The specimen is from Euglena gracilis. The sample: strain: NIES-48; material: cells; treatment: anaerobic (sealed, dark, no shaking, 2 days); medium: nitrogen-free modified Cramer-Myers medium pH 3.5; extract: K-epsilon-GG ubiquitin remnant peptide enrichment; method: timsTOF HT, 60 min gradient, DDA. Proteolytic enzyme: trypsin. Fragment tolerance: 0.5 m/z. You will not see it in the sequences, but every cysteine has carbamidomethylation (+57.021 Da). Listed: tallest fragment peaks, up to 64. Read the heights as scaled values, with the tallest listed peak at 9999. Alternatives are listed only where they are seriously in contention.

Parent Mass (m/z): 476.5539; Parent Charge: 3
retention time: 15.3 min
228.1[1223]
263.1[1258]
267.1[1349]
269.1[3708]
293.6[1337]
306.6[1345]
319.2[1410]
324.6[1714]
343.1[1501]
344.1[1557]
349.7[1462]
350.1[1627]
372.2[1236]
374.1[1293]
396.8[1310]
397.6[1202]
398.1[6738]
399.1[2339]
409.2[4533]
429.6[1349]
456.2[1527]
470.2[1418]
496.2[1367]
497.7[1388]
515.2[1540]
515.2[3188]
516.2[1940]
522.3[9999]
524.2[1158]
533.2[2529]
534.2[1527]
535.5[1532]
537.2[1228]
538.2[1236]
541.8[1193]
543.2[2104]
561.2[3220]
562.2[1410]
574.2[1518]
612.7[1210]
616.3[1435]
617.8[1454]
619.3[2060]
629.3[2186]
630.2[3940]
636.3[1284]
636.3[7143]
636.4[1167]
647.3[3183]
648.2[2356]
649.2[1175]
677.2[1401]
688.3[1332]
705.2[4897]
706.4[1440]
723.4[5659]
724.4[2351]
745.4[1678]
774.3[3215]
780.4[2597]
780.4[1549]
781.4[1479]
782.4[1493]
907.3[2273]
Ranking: {"MHEYSGSNLYVK": 0.99}
Theoretical neutral mass: 1426.6551 Da
Backbone bonds with an ion: 8 of 11
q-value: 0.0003
Neutral mass: 1426.640 Da
Fragment matches:
* 228.1 = y2-H2O
* 269.1 = b2
* 324.6 = b5++
* 396.8 = b7++
* 398.1 = b3
* 399.1 = b3 isotope
* 409.2 = y3
* 522.3 = y4
* 533.2 = a4
* 543.2 = b4-H2O
* 561.2 = b4
* 562.2 = b4 isotope
* 619.3 = y5-NH3
* 630.2 = b5-H2O
* 636.3 = y5
* 705.2 = b6
* 706.4 = b6 isotope
* 723.4 = y6
* 724.4 = y6 isotope
* 774.3 = b7-H2O
* 780.4 = y7